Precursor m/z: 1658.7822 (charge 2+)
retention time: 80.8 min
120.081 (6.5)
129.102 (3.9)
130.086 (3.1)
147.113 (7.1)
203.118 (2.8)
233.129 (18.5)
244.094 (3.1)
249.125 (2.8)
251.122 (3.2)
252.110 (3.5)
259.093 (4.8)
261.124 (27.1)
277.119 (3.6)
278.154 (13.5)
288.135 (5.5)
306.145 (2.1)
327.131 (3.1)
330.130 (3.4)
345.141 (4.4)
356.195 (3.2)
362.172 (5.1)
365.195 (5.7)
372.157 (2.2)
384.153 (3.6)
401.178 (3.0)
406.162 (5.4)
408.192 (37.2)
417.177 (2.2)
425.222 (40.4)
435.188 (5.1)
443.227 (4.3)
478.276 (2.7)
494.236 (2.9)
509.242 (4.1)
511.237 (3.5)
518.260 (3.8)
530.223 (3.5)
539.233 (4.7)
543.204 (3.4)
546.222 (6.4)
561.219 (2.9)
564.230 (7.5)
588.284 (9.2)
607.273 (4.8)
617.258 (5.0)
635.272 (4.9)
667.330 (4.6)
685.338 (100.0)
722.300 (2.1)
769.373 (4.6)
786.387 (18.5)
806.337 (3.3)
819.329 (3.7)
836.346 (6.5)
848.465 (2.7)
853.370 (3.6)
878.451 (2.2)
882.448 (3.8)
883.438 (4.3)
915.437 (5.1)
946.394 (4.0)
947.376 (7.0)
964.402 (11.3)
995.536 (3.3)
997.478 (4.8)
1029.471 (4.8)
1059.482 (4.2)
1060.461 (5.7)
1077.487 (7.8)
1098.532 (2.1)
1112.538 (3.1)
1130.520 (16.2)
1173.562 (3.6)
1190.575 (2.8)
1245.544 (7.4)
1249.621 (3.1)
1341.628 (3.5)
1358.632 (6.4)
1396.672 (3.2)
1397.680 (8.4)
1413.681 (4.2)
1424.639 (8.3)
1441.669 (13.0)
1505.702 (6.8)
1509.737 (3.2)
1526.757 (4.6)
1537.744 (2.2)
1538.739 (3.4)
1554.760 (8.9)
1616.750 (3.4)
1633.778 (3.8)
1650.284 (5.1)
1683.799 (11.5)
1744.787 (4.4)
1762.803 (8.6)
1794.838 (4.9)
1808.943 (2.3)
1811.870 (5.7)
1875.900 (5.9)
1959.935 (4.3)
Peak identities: y1 +K 147.11; y2 +M 278.15; y3 +F 425.22; y4 +Y 588.28; y5 +P 685.34; y6 +T 786.39; y7 +E 915.44; y8 +N 1029.47; y9 +T 1130.52; y10 +D 1245.54; y11 +L 1358.63; y12 +F 1505.70; y14 +EQ 1762.80; y15 +I 1875.90; b3 +ASF 306.15; b4 +E 435.19; b5 +E 564.23; b6 +A 635.27; b7 +S 722.30; b8 +N 836.35; b9 +Q 964.40; b10 +L 1077.49; b11 +I 1190.58; b13 +NH 1441.67; b14 +I 1554.76; b15 +E 1683.80; b16 +Q 1811.87; y1-H2O 129.10; y1-NH3 130.09; y2-NH3 261.12; y3-NH3 408.19; y14-H2O 1744.79; b3-H2O 288.14; b4-H2O 417.18; b5-H2O 546.22; b6-H2O 617.26; b9-H2O 946.39; b9-NH3 947.38; b10-H2O 1059.48; b10-NH3 1060.46; b13-NH3 1424.64; b14-NH3 1537.74; b16-NH3 1794.84; a6 607.27; a13 1413.68; a14 1526.76; internal NE 244.09; internal FE-CO 249.13; internal NH 252.11; internal EE 259.09; internal FE 277.12; internal TNE-H2O 327.13; internal EEA 330.13; internal TNE 345.14; internal NQL 356.20; internal TPY 362.17; internal INH 365.20; internal ASNQ 401.18; internal FEE 406.16; internal SNQL 443.23; internal LINH 478.28; internal NHIE 494.24; internal TPYF 509.24; internal IEQF 518.26; internal PYFM 539.23; F immonium 120.08; b14-NH3 M+1 1538.74
Proposed sequence: ASFEEASNQLINHIEQFLDTNETPYFMK - 0.99
Modifications: none | Chemical formula: C148H218N36O49S | Theoretical neutral mass: 3315.5394 Da | Precursor mass error: +3.1 ppm | Matched intensity: 81% | Species: Homo sapiens

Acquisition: The sample under study is from Homo sapiens. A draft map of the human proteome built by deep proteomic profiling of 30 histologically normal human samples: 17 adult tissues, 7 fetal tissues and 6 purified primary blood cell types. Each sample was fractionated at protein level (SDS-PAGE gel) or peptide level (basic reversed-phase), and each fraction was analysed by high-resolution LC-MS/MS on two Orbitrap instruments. The sample: clinical group: histologically normal; time: adult; material: CD4+ T cells; extract: basic reversed-phase peptide fractionation; method: basic reversed-phase fractionation, LTQ Orbitrap Elite; fraction: 01. Protein cleavage by trypsin. Ion dissociation was performed by HCD.